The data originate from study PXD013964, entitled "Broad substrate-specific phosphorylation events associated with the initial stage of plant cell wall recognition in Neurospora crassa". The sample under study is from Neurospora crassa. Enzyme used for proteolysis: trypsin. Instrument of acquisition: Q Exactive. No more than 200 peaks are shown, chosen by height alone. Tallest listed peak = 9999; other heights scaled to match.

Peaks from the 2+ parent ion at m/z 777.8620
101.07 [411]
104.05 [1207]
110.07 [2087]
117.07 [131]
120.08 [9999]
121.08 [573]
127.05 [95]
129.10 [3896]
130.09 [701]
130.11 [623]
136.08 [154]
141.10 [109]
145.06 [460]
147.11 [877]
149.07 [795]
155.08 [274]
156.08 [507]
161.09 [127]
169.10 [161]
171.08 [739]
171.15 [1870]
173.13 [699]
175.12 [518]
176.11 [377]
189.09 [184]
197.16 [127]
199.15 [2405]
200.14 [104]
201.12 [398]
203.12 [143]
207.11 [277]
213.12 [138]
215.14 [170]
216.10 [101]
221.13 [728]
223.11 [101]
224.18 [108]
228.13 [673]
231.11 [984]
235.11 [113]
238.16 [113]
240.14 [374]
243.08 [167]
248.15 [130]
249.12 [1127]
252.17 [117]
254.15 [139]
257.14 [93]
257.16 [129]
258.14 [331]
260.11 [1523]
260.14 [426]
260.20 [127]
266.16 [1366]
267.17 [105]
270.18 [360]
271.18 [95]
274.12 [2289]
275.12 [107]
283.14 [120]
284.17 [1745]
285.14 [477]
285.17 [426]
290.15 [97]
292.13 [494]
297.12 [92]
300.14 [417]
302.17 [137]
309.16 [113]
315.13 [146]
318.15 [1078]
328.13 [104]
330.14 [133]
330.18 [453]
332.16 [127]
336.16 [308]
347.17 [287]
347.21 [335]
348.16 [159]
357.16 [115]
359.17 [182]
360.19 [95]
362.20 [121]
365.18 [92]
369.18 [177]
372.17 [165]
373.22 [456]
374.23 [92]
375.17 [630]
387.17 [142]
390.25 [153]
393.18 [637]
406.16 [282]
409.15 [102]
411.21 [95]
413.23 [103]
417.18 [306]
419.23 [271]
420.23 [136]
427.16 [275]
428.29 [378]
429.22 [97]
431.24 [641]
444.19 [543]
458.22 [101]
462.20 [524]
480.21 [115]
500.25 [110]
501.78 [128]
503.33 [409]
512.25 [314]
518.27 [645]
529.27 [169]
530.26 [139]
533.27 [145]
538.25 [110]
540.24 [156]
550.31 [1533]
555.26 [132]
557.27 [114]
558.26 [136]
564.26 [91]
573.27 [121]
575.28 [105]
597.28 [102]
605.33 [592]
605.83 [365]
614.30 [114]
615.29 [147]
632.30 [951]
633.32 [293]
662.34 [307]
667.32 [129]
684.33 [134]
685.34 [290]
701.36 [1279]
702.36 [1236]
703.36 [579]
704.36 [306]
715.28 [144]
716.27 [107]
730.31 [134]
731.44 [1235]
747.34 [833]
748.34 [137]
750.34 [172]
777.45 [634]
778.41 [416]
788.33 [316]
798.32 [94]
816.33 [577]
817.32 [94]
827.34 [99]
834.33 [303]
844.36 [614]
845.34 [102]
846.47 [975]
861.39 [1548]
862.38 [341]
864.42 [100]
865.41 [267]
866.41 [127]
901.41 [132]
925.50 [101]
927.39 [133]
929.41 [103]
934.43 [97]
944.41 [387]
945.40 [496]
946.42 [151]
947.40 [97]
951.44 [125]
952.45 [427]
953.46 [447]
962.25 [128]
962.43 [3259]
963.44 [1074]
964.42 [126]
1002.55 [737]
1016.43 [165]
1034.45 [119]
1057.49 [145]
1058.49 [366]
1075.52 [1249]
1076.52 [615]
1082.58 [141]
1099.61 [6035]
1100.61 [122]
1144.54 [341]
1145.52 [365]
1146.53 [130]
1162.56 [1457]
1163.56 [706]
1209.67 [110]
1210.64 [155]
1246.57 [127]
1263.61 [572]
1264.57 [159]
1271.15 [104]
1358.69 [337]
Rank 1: GSFTSLTNDNSFHK
Confidence in the match: almost certain, 98%
PTMs: none
Molecular formula: C67H99N19O24
Precursor mass error: -1.0 ppm
Matched intensity: 52%
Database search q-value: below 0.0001
Protein match: Small ribosomal subunit protein mS46 (rsm28, Q7SG49)
Position in protein: 79-92
Taxon: Neurospora crassa
Precursor neutral mass: 1553.709 Da
Order taken from the database: G1-S2, D9-N10
Fragment annotation: 110.07 immonium H | 117.07 a_2 | 120.08 immonium F | 121.08 immonium F+i | 127.05 b_2-H2O | 129.10 y_1-H2O | 130.09 y_1-NH3 | 130.11 y_1-H2O+i | 145.06 b_2 | 147.11 y_1 | 161.09 int TS-CO | 171.08 int TS-H2O | 173.13 int SL-CO | 189.09 int TS | 201.12 int SL | 207.11 int SF-CO | 215.14 int LT | 216.10 int TN | 221.13 int FT-CO | 231.11 int FT-H2O | 235.11 int SF | 249.12 int FT | 257.14 int FH-CO | 266.16 y_2-H2O | 267.17 y_2-H2O+i | 274.12 b_3-H2O | 275.12 b_3-H2O+i | 284.17 y_2 | 285.14 int FH | 292.13 b_3 | 302.17 int TSL | 318.15 int SFT-H2O | 336.16 int SFT | 365.18 a_4 | 372.17 int SFH | 375.17 b_4-H2O | 393.18 b_4 | 431.24 y_3 | 462.20 b_5-H2O | 480.21 b_5 | 518.27 y_4 | 573.27 y_10-NH3²⁺ | 575.28 b_6-H2O | 614.30 y_5-H2O | 615.29 y_5-NH3 | 632.30 y_11²⁺ | 747.34 y_6 | 748.34 y_6+i | 844.36 y_7-NH3 | 861.39 y_7 | 862.38 y_7+i | 945.40 y_8-NH3 | 962.43 y_8 | 963.44 y_8+i | 1058.49 y_9-NH3 | 1075.52 y_9 | 1076.52 y_9+i | 1144.54 y_10-H2O | 1145.52 y_10-NH3 | 1146.53 y_10-NH3+i | 1162.56 y_10 | 1163.56 y_10+i | 1246.57 y_11-NH3 | 1263.61 y_11